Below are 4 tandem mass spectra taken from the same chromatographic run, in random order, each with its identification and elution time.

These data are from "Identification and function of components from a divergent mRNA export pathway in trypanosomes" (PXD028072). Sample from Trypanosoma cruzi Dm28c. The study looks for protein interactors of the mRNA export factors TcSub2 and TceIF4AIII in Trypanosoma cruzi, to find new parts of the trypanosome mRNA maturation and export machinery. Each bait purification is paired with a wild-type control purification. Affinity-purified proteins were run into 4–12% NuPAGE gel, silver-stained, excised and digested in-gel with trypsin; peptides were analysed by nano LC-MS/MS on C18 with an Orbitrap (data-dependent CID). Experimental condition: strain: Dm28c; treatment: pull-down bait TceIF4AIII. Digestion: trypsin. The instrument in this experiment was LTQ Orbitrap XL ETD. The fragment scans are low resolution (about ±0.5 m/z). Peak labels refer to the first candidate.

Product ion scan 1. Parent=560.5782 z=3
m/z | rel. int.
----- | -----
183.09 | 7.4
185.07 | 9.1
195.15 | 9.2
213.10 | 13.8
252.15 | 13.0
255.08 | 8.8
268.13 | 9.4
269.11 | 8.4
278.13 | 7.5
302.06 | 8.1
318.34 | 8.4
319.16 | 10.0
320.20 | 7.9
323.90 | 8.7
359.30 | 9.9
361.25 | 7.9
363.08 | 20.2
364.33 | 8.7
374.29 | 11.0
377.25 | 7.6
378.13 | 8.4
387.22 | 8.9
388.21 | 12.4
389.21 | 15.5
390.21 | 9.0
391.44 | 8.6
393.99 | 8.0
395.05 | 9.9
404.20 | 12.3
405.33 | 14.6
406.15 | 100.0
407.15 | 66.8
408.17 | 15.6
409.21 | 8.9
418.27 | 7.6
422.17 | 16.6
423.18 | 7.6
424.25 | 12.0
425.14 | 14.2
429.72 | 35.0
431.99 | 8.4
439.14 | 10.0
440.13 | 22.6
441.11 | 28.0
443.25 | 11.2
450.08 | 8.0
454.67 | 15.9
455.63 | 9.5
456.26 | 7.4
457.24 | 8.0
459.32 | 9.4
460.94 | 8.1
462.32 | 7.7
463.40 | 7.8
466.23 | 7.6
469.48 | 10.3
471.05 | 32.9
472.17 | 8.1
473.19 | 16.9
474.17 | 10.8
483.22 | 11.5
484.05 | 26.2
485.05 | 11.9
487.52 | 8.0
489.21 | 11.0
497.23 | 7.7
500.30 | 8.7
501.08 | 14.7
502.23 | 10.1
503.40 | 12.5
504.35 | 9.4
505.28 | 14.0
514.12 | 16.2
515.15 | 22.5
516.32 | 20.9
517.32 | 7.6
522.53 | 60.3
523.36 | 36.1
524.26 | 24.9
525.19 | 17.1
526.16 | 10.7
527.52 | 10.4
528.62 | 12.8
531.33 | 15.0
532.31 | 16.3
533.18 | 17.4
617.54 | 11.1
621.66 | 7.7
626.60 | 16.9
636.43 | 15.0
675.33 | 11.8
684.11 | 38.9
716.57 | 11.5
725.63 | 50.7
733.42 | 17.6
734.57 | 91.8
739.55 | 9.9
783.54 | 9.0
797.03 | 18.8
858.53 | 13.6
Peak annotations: 422.17 (y4), 636.43 (y6 +LT), 684.11 (y12^2), 456.26 (y12^3), 734.57 (y13^2 +T), 213.10 (b2 +DP), 185.07 (a2), 522.53 (y14^3 or b9^2)
Proposed peptide: DPTDEHSDFLTMGSK - 99%
Elution time: 42.8 minutes

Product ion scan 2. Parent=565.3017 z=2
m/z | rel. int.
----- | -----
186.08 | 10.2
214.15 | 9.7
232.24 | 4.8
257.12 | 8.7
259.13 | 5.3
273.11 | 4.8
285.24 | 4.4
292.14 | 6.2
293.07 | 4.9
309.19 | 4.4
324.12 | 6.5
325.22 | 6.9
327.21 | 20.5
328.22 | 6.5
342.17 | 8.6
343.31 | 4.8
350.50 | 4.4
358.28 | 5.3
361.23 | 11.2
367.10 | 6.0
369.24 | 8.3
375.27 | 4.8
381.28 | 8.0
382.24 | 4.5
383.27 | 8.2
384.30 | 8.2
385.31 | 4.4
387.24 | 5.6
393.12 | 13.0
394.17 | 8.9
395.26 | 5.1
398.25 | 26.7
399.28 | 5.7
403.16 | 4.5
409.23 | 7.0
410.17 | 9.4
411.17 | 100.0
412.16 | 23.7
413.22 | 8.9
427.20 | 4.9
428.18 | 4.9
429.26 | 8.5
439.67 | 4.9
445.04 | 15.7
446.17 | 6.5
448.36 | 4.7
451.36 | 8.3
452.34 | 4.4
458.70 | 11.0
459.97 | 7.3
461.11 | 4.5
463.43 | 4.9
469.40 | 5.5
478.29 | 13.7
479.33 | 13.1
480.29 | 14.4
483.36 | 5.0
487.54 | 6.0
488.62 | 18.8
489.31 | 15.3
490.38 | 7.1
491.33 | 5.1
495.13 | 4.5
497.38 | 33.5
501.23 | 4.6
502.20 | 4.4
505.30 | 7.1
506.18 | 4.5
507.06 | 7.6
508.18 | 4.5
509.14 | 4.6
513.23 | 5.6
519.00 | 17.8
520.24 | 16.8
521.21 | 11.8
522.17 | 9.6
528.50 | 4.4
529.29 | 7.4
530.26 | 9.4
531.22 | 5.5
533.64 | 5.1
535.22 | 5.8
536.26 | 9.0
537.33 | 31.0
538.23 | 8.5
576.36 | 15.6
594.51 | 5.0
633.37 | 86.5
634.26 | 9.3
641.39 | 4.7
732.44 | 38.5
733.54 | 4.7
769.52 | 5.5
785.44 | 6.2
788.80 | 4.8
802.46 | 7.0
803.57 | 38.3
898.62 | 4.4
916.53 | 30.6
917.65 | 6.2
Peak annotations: 232.24 (y2 +GR), 361.23 (y3 +E), 489.31 (y4 +Q), 576.36 (y5 +S), 633.37 (y6 +G), 732.44 (y7 +V), 803.57 (y8 +A), 916.53 (y9 +L), 214.15 (b2 +NV), 327.21 (b3 +L), 398.25 (b4 +A), 497.38 (b5 +V), 641.39 (b7 +GS), 769.52 (b8 +Q), 785.44 (y8-H2O), 309.19 (b3-H2O), 381.28 (b4-NH3), 480.29 (b5-NH3), 537.33 (b6-NH3), 186.08 (a2), 399.28 (b4 isotope), 538.23 (b6-NH3 isotope), 634.26 (y6 isotope), 733.54 (y7 isotope), 917.65 (y9 isotope)
Proposed peptide: NVLAVGSQEGR - 99%
Elution time: 30.2 minutes

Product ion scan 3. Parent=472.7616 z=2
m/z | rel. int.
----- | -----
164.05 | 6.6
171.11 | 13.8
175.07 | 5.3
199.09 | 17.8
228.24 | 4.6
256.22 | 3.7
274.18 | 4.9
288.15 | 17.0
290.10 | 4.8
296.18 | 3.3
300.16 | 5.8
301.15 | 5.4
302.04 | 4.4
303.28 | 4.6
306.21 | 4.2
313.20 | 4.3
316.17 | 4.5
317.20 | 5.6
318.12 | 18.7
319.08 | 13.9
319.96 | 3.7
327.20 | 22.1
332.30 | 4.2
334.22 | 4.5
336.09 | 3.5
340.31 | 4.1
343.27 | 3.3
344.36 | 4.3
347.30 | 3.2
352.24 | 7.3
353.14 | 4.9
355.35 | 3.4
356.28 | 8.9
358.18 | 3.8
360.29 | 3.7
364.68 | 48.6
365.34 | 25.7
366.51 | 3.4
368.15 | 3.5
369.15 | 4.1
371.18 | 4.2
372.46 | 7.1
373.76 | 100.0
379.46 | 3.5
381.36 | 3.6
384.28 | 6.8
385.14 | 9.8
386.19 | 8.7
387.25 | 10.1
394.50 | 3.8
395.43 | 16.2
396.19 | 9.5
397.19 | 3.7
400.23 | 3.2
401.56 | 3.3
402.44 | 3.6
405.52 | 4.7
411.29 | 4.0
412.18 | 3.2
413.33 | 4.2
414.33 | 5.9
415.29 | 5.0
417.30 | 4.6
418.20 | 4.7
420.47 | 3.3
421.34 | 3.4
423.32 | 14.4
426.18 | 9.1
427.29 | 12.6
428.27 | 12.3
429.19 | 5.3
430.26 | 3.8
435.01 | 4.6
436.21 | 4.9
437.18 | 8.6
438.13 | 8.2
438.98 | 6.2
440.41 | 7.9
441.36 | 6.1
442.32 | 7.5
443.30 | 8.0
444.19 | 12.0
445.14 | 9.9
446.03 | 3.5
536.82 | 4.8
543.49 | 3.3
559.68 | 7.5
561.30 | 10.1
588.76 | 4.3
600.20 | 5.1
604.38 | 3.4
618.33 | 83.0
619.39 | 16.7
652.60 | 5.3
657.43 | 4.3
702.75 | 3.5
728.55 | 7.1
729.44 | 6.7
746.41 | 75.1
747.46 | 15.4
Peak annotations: 175.07 (y1 +R), 288.15 (y2 +L), 417.30 (y3 +E), 561.30 (y5 +SG), 618.33 (y6 +G), 746.41 (y7 +Q), 373.76 (y7^2), 423.32 (y8^2 +V), 199.09 (b2 +VV), 327.20 (b3 +Q), 384.28 (b4 +G), 400.23 (y3-NH3), 364.68 (y7-H2O^2), 171.11 (a2), 443.30 (a5), 619.39 (y6 isotope), 747.46 (y7 isotope)
Proposed peptide: VVQGSGELR - 99%
Elution time: 20.1 minutes

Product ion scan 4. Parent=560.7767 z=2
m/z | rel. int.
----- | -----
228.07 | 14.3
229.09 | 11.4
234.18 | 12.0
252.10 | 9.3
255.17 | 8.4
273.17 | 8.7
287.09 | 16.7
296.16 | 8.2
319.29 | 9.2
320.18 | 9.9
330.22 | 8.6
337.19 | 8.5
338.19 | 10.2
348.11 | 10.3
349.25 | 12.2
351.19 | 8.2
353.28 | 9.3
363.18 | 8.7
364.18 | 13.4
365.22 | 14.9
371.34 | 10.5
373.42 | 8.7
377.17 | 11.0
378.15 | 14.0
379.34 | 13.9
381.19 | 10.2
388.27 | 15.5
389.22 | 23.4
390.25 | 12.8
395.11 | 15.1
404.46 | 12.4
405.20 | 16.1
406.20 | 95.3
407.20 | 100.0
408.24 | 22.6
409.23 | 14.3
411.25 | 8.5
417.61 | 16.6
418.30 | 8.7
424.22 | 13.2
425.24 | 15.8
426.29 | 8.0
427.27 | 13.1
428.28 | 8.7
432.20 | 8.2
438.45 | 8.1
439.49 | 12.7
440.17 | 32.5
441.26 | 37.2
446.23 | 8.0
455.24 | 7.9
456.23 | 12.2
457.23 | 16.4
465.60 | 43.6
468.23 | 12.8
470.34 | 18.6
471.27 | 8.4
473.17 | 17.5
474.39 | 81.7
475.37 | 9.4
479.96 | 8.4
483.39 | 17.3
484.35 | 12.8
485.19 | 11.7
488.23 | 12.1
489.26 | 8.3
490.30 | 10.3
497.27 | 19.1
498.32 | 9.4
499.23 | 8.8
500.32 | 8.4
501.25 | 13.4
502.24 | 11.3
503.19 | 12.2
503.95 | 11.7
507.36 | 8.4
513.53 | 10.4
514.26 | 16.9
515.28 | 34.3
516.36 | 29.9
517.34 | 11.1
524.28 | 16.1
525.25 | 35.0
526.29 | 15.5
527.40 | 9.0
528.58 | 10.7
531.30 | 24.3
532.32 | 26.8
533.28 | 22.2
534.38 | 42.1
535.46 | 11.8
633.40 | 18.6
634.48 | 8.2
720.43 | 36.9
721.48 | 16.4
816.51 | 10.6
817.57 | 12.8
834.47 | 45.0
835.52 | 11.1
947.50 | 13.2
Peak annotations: 234.18 (y2 +SK), 371.34 (y3 +H), 534.38 (y4 +Y), 633.40 (y5 +V), 720.43 (y6 +S), 834.47 (y7 +N), 947.50 (y8 +I), 474.39 (y8^2), 488.23 (b4), 353.28 (y3-H2O), 535.46 (y4 isotope), 634.48 (y5 isotope), 721.48 (y6 isotope), 835.52 (y7 isotope)
Proposed peptide: (ac)-MINSVYHSK - 99%
Elution time: 39.4 minutes